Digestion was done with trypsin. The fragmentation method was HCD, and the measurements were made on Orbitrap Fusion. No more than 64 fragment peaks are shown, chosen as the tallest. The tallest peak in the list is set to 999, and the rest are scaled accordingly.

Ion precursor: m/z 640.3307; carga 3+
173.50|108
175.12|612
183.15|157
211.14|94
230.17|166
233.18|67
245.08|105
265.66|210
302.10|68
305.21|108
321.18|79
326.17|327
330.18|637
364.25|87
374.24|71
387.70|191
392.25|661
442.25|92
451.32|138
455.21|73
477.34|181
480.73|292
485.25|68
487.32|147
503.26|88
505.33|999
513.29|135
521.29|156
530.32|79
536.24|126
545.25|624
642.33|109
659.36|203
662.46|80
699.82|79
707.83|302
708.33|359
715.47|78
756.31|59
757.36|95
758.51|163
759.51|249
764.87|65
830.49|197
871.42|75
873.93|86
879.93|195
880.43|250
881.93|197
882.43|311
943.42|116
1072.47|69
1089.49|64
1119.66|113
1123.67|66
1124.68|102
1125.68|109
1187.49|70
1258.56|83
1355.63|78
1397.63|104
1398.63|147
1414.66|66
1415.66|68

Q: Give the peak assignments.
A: 175.12 = y1; 530.32 = y4; 265.66 = y4(2+); 659.36 = y5; 330.18 = y5(2+); 387.70 = y6(2+); 480.73 = y8(2+); 1089.49 = y9; 545.25 = y9(2+); 1414.66 = y12; 707.83 = y12(2+); 392.25 = b1; 505.33 = b2; 715.47 = b4; 830.49 = b5; 442.25 = y3-17; 513.29 = y4-17; 642.33 = y5-17; 321.18 = y5-18(2+); 757.36 = y6-17; 943.42 = y8-17; 1072.47 = y9-17; 536.24 = y9-18(2+); 1187.49 = y10-17; 1397.63 = y12-17; 487.32 = b2-18; 364.25 = a1; 477.34 = a2; 183.15 = int. IP-28; 211.14 = int. IP; 245.08 = int. DE; 302.10 = int. DEG; 326.17 = int. PLD; 455.21 = int. PLDE; 485.25 = int. EAQR; 305.21 = intact tag; 708.33 = y12(2+)+i; 1398.63 = y12-17+i; 1415.66 = y12+i

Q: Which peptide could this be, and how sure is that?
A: [TMTpro]-SIPLDEGEDEAQRR
Match confidence: very strong

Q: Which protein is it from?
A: Cytoplasmic dynein 1 heavy chain 1 (rCG_27764, A6KBM2), residues 2382 to 2395 (not unique: other genes encoding it, 1).

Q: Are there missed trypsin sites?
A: Missed cleavage count: 1; located after R13.

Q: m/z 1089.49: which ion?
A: Assignment for m/z 1089.49: y9, i.e. the last 9 residues (EGEDEAQRR), charge 1+.

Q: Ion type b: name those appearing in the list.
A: b1, b2, b4 and b5.